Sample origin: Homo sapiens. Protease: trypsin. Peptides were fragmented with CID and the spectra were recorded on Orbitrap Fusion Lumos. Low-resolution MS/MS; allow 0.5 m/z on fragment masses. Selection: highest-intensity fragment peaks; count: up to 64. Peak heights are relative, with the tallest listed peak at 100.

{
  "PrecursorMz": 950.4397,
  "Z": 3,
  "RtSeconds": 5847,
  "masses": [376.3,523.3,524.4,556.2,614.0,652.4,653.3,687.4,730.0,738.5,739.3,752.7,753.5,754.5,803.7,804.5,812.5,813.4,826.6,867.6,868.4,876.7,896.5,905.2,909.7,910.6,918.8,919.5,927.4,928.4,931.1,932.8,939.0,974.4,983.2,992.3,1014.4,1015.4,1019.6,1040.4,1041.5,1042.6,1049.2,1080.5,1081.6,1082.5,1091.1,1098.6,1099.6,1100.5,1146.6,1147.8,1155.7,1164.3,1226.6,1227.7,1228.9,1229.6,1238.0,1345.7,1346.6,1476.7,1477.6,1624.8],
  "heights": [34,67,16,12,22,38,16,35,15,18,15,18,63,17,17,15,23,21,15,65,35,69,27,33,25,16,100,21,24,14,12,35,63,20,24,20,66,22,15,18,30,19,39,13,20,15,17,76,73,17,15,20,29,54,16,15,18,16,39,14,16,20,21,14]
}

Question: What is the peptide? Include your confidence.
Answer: FGHVDQENSPSFMFQGSSNTEFK(tmt)
Certainty: 99%

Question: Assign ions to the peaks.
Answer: {"y1": 376.3, "y2": 523.3, "y3": 652.4, "y4": 753.5, "y5": 867.6, "y7": 1041.5, "y8": 1098.6, "y9": 1226.6, "y9^2": 614.0, "y10^2": 687.4, "y11^2": 752.7, "y12^2": 826.6, "y14^2": 918.8, "y18^2": 1147.8, "b8": 927.4, "b9": 1014.4, "b12": 1345.7, "b13": 1476.7, "b14^2": 812.5, "b15^2": 876.7, "b16^2": 905.2, "b18^2": 992.3, "b19^2": 1049.2, "b21^2": 1164.3, "y8-H2O": 1080.5, "y8-NH3": 1081.6, "y14-H2O^2": 909.7, "b13-H2O^2": 730.0, "b5 or b10^2": 556.2, "y2 isotope": 524.4, "y3 isotope": 653.3, "y4 isotope": 754.5, "y5 isotope": 868.4, "b8 isotope": 928.4, "b9 isotope": 1015.4, "y7 isotope": 1042.6, "y8-NH3 isotope": 1082.5, "y9 isotope": 1227.7, "b13 isotope": 1477.6}

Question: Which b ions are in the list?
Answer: b8, b9, b12, b13, b14, b15, b16, b18, b19 and b21.